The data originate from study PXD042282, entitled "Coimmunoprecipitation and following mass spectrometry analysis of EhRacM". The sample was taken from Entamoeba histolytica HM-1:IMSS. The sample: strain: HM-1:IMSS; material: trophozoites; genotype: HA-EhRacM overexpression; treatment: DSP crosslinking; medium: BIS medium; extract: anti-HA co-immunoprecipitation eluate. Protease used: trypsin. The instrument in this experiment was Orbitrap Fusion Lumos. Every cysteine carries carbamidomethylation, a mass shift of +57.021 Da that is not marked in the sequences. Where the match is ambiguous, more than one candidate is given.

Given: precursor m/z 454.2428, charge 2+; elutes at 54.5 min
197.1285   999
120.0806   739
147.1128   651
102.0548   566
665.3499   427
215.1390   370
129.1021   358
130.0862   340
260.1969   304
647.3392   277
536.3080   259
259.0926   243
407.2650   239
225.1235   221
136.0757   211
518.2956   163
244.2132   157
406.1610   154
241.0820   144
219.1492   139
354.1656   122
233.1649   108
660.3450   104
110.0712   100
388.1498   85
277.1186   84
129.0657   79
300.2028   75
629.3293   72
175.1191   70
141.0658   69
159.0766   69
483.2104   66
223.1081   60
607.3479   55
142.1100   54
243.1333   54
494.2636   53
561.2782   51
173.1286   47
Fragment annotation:
a1+: 102.0548
imm F: 120.0806
y1-H2O+: 129.1021
y1-NH3+: 130.0862
y1+: 147.1128
a2+: 215.1390
b2-H2O+: 225.1235
internal EE-H2O: 241.0820
b2+: 243.1333
internal EE: 259.0926
y2+: 260.1969
internal EF: 277.1186
b3-H2O+: 354.1656
internal EEF-H2O: 388.1498
internal EEF: 406.1610
y3+: 407.2650
b4-H2O+: 483.2104
y4-H2O+: 518.2956
y4+: 536.3080
y5-H2O+: 647.3392
y5+: 665.3499
Candidate sequences:
- ELEEFIK - 70%
- ELEEFLK - 30%
Neutral mass: 906.471 Da